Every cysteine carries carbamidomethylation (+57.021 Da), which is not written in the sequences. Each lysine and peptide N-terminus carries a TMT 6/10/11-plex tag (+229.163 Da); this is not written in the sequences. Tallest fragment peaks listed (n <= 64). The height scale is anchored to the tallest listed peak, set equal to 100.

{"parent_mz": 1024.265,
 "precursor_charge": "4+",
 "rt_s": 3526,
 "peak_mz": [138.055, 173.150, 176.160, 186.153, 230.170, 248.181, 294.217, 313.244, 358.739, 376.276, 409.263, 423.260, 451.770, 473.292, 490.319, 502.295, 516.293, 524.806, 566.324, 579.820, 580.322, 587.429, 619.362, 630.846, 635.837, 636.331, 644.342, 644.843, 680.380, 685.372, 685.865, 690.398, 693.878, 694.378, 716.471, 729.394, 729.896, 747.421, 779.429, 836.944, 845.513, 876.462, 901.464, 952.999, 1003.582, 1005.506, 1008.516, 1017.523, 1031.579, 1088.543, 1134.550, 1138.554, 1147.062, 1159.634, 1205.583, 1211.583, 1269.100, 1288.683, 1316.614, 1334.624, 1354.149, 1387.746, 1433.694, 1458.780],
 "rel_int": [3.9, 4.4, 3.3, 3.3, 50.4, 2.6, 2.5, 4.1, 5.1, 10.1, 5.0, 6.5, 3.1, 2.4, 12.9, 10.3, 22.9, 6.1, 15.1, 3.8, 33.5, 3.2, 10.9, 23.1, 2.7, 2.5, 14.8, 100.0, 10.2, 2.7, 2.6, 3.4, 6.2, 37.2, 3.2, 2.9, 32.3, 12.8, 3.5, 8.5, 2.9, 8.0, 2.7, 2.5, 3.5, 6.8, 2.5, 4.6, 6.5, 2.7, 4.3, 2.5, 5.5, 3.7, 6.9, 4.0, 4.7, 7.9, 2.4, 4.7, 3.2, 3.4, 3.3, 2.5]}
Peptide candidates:
#1 KEEGEQEVAVDEGSDENKVEAEEEGAENK, probability 99%
Elemental formula: C159[13C]16H281N39[15N]4O68
Monoisotopic mass: 4093.0270 Da
Share of listed intensity explained: 80%
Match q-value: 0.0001
Source protein: High mobility group nucleosome-binding domain-containing protein 5 (Hmgn5, Q9JL35)
Position in protein: 363-391
Species: Mus musculus
Ion assignments:
376.276 → y1+
490.319 → y2+
619.362 → y3+
690.398 → y4+
747.421 → y5+
876.462 → y6+
1005.506 → y7+
1134.550 → y8+
1205.583 → y9+
1334.624 → y10+
1433.694 → y11+
952.999 → y13++
1017.523 → y14++
1147.062 → y17++
1211.583 → y18++
1269.100 → y19++
1354.149 → y21++
587.429 → b1+
294.217 → b1++
716.471 → b2+
358.739 → b2++
845.513 → b3+
423.260 → b3++
451.770 → b4++
1031.579 → b5+
516.293 → b5++
1159.634 → b6+
580.322 → b6++
1288.683 → b7+
644.843 → b7++
1387.746 → b8+
694.378 → b8++
1458.780 → b9+
729.896 → b9++
779.429 → b10++
836.944 → b11++
901.464 → b12++
473.292 → y2-NH3+
1316.614 → y10-H2O+
1008.516 → y14-H2O++
1138.554 → y17-NH3++
635.837 → b7-H2O++
636.331 → b7-NH3++
685.372 → b8-H2O++
685.865 → b8-NH3++
1003.582 → a5+
230.170 → tag ion

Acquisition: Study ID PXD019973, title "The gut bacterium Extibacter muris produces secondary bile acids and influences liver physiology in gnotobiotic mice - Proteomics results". Species of origin: Mus musculus. Sample conditions: material: liver. Enzyme used for proteolysis: trypsin. The instrument in this experiment was Q Exactive HF.